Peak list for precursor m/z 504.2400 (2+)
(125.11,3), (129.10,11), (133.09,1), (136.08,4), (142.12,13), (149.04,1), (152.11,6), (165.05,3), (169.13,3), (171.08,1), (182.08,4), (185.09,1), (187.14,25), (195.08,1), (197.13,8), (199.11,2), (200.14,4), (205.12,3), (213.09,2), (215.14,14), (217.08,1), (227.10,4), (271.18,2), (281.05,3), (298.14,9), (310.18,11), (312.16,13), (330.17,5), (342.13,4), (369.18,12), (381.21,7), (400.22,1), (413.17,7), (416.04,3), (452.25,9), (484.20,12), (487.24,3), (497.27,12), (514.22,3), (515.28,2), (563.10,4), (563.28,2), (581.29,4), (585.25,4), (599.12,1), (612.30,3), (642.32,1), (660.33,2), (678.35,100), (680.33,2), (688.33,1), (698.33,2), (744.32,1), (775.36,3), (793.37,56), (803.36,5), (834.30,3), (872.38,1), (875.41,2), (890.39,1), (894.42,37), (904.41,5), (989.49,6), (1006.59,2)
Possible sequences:
1. KEVAEMDSV (strong, 90%)
Elemental formula: C41H70N10O17S
Error: +1.3 ppm
Matched intensity: 3%
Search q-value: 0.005
From protein: Epiplakin (EPPK1, P58107)
Observed mass: 1006.465 Da
Ion assignments:
- y2, 205.12
- b6, 688.33
- a7, 775.36
- b7, 803.36
- b8-H2O, 872.38
- b8, 890.39
Further peaks fit a co-eluting peptide: LTDPEAAKY (2+), giving y1 182.08, b2 215.14, y2 310.18, b3 330.17, y3 381.21, y4 452.25, y5 581.29, y6 678.35, b7 698.33, y7 793.37, y8 894.42

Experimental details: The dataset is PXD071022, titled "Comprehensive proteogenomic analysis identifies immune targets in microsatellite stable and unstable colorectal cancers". Species: Homo sapiens. The experiment did not involve protease digestion of the sample. The spectra were recorded on Orbitrap Ascend.